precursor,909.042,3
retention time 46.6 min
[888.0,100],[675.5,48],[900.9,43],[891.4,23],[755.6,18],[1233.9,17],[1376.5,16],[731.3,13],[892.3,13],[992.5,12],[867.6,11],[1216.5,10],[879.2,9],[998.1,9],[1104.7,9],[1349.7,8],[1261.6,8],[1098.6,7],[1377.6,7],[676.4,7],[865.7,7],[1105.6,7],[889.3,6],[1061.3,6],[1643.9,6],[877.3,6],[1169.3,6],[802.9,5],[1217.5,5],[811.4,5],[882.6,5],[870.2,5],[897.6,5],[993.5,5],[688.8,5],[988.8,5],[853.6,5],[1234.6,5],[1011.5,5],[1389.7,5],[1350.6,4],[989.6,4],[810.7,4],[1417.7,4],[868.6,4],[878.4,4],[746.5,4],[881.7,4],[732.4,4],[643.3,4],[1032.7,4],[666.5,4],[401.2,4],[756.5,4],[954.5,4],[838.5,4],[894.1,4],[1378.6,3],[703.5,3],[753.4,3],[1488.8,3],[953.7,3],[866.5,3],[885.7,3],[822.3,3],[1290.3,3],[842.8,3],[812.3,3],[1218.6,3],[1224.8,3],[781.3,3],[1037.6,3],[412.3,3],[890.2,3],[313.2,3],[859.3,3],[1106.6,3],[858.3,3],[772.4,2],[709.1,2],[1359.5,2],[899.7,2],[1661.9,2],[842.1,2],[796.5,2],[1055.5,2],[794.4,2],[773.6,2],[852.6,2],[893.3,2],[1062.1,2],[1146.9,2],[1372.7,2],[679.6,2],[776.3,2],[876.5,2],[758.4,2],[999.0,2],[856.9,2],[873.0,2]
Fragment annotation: 891.4 (y8), 992.5 (y9 +T), 1349.7 (y12 +PM[Oxidation]L), 675.5 (y12 2+), 755.6 (y13 2+ +C[Carbamidomethyl]), 1104.7 (y20 2+), 1233.9 (y22 2+ +EE), 1216.5 (b11), 1376.5 (b12 +C[Carbamidomethyl]), 867.6 (b15 2+ +PM[Oxidation]L), 998.1 (b17 2+ +TC[Carbamidomethyl]), 1234.6 (y11-H2O), 731.3 (y7 or b7-H2O), 892.3 (y8 isotope), 993.5 (y9 isotope), 1217.5 (b11 isotope), 1350.6 (y12 isotope), 1377.6 (b12 isotope)
Proposed sequence: C[Carbamidomethyl]VEESGSAHC[Carbamidomethyl]VC[Carbamidomethyl]PM[Oxidation]LTC[Carbamidomethyl]PEAN[Deamidated]ATK
How sure: very likely, 85%
Chemical formula: C107H173N31O42S5 | Explained intensity: 35% | Backbone bonds with an ion: 7 of 23 | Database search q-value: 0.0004 | Protein match: Agrin (AGRN, O00468) | Location: 912-935 | Protein's organism: Homo sapiens | Measured neutral mass: 2724.104 Da

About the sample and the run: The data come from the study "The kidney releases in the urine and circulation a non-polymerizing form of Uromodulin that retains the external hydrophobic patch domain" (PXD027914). Organism(s): Homo sapiens. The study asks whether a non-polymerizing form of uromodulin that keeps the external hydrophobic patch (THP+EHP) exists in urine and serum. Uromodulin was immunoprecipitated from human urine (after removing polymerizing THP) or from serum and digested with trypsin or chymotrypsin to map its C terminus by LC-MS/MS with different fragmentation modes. Digest: trypsin. Fragmented using CID. Fragments were measured at unit resolution, so match them within 0.5 m/z.